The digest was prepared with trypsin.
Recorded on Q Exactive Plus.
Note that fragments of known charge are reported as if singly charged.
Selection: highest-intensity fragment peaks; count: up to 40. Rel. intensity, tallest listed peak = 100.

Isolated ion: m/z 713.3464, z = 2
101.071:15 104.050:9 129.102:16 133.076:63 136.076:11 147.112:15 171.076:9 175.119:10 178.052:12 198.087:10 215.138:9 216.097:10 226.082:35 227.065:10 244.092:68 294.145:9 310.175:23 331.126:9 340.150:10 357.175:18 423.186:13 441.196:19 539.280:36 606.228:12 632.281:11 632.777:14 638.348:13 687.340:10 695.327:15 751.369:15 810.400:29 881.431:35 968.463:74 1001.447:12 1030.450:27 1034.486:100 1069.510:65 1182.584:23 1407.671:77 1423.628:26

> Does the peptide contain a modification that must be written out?
Affirmative: carbamidomethylation on D7.

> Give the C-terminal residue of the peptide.
K = lysine.

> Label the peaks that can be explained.
147.112 is y1 +K; 310.175 is y2 +Y; 539.280 is y4 +TQ; 638.348 is y5 +V; 810.400 is y6 +D[+57.0215]; 881.431 is y7 +A; 968.463 is y8 +S; 1069.510 is y9 +T; 244.092 is b2 +QD; 357.175 is b3 +L; 129.102 is y1-H2O; 226.082 is b2-H2O; 227.065 is b2-NH3; 340.150 is b3-NH3; 441.196 is b4-NH3; 101.071 is a1; 216.097 is a2; 215.138 is int LT; 331.126 is int SAD[+57.0215]; 136.076 is imm(Y)

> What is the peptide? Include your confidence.
QDLTSAD[+57.0215]VTQYK - 90%